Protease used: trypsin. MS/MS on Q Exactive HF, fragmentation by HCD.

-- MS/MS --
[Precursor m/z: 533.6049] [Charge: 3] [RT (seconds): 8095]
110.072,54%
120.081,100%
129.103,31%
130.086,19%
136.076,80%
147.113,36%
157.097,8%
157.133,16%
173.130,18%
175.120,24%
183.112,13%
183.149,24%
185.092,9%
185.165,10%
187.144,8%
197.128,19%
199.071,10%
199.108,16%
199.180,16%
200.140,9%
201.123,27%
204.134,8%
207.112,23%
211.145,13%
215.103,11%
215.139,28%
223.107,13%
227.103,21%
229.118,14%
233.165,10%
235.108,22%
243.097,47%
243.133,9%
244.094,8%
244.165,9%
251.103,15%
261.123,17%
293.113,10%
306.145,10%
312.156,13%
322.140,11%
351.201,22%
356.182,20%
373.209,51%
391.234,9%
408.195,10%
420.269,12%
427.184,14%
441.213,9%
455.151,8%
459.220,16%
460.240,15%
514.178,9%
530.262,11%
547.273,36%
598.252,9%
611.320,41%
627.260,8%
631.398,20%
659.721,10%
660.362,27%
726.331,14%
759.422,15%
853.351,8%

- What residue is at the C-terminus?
  K, that is, lysine.

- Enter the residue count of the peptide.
  14 residues.

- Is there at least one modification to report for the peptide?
  None.

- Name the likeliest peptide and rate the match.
  EISFAYEVLSSPEK
Conf.: firm

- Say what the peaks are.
  147.113 is y1 | 373.209 is y3 | 460.240 is y4 | 547.273 is y5 | 660.362 is y6 | 759.422 is y7 | 243.133 is b2 | 129.103 is y1-H2O | 130.086 is y1-NH3 | 356.182 is y3-NH3 | 312.156 is b3-H2O | 459.220 is b4-H2O | 530.262 is b5-H2O | 215.139 is a2 | 306.145 is int(SFA) | 120.081 is imm(F) | 136.076 is imm(Y)

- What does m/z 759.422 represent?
  At m/z 759.422: y7, corresponding to the last 7 residues (VLSSPEK), charge 1+.

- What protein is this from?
  DNaJ domain (Prokaryotic heat shock protein) (dnj-19, O16303, Caenorhabditis elegans), residues 54 to 67.

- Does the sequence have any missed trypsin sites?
  No missed sites.

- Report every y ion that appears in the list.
  y1, y3, y4, y5, y6 and y7.